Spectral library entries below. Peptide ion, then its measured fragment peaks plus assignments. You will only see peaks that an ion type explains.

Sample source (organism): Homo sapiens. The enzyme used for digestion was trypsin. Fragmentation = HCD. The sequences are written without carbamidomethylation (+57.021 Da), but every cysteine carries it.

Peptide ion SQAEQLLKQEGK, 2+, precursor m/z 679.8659
BEGIN PEAKS
101.071   3 = Q immonium
102.054   3 = E immonium
129.102   17 = y1-H2O+
130.086   5 = y1-NH3+
147.113   12 = y1+
186.123   4 = y2-H2O+
188.102   4 = a2+
199.071   10 = b2-NH3+
201.087   5 = AE internal
204.134   30 = y2+
216.098   100 = b2+
258.109   4 = EQ internal
287.134   34 = b3+
315.164   7 = y3-H2O+
329.145   15 = QAE internal
333.177   15 = y3+
398.166   4 = b4-H2O+
399.151   3 = b4-NH3+
416.178   18 = b4+
442.230   6 = AEQL internal
443.226   8 = y4-H2O+
444.208   9 = y4-NH3+
461.235   18 = y4+
527.792   4 = y9-H2O++
536.803   4 = y9++
537.299   5 = y9++ isotope
544.237   7 = b5+
563.804   4 = y10-NH3++
571.316   4 = y5-H2O+
572.322   27 = y10++
589.331   35 = y5+
627.350   3 = y11-H2O++
627.840   10 = y11-NH3++
636.356   6 = y11++
639.310   4 = b6-H2O+
657.319   13 = b6+
670.857   4 = prec-H2O++
671.357   10 = prec-NH3++
702.413   34 = y6+
770.398   5 = b7+
815.496   31 = y7+
926.530   14 = y8-NH3+
943.555   23 = y8+
1026.563   5 = b9+
1054.584   8 = y9-H2O+
1072.600   30 = y9+
1125.623   5 = y10-H2O+
1126.611   6 = y10-NH3+
1143.636   62 = y10+
1155.607   8 = b10+
END PEAKS
Conf.: 0.99